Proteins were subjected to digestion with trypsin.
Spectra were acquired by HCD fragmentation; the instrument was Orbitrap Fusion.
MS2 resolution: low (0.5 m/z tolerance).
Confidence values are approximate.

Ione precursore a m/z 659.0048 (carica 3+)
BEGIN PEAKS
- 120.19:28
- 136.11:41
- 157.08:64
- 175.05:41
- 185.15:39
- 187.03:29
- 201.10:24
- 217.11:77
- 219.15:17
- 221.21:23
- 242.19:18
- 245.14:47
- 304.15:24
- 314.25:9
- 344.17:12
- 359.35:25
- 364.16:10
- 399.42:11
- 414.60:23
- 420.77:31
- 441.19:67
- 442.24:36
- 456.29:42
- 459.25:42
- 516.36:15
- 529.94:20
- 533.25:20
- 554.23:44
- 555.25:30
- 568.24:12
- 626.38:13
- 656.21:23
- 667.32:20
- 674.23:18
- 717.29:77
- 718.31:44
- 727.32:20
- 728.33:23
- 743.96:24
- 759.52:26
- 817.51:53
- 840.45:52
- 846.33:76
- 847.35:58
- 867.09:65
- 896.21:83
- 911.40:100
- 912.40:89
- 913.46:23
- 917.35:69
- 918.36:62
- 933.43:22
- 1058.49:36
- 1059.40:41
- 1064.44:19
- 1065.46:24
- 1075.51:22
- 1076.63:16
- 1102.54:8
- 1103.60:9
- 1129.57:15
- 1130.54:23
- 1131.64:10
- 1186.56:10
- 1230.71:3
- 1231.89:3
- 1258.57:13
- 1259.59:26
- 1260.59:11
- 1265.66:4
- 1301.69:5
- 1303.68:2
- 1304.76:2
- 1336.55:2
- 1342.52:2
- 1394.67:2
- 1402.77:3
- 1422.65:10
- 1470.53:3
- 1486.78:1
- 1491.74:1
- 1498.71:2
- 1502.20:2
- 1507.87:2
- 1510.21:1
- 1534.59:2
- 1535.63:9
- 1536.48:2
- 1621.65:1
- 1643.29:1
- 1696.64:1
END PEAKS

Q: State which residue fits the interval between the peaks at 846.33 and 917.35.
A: Gap of 71.02 observed, consistent with residue mass 71.04 for alanine (A).

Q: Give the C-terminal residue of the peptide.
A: Arginine [R].

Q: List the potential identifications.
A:
1) ALADRLAEAFAEYLHER	95%

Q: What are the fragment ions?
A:
y1 175.05
y2 304.15
y3 441.19
y3^2 221.21
y4 554.23
y5 717.29
y5^2 359.35
y6 846.33
y7 917.35
y7^2 459.25
y8 1064.44
y8^2 533.25
y9^2 568.24
y15^2 896.21
b2 185.15
b8 840.45
b8^2 420.77
b9 911.40
b9^2 456.29
b10 1058.49
b10^2 529.94
b11 1129.57
b12 1258.57
a2 or y1-H2O 157.08
imm Y 136.11
y5 isotope 718.31